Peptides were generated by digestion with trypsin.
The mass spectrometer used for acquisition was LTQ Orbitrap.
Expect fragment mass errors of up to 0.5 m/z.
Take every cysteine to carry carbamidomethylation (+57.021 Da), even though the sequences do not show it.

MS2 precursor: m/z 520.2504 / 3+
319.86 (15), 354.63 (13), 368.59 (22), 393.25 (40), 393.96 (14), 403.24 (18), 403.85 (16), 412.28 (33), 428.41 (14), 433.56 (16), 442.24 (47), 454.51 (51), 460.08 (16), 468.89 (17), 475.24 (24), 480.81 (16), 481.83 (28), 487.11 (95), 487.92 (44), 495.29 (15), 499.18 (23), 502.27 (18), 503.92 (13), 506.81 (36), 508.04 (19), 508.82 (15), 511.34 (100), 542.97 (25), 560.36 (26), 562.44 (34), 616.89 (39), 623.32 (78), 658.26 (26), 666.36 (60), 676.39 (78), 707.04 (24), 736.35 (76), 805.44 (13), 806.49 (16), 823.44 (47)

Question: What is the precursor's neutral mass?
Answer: Applying (m/z − 1.00728) × 3 yields 1557.729 Da.

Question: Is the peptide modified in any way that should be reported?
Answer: Yes. Modification list: phosphorylation on S3.

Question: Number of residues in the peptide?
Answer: It has 14 residues.

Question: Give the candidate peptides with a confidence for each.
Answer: RNS(+79.97)GQIFNSGSLAK
Assignment confidence: firm, 99%

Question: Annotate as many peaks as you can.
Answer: 475.24 (y5), 562.44 (y6), 676.39 (y7), 823.44 (y8), 412.28 (y8++), 468.89 (y9++), 495.29 (b4), 623.32 (b5), 736.35 (b6), 368.59 (b6++), 442.24 (b7++), 499.18 (b8++), 542.97 (b9++), 707.04 (b13++), 805.44 (y8-H2O), 319.86 (b6-H3PO4++), 393.25 (b7-H3PO4++)

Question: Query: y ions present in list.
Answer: y5, y6, y7, y8 and y9.

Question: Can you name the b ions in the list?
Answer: b4, b5, b6, b7, b8, b9 and b13.

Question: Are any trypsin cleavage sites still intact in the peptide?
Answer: Cleavage was missed after R1, for a total of 1.